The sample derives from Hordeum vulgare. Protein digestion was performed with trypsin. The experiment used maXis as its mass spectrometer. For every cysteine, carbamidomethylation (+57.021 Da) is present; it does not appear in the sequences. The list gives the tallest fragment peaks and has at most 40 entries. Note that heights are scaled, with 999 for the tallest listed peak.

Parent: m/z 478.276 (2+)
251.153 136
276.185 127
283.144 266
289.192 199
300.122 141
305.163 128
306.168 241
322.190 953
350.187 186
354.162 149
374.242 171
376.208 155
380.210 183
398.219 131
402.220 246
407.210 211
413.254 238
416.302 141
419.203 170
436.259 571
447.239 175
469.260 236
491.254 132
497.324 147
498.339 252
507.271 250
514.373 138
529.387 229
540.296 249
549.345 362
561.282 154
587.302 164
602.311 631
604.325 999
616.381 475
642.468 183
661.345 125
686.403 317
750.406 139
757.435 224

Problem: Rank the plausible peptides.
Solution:
1. TPAHLFAAK (0.99)

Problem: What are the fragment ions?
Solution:
289.19	y3
322.19	internal-AHL
398.22	internal-HLF
407.21	b4
436.26	y4
469.26	precursor-H2O^2
549.35	y5
686.40	y6
757.44	y7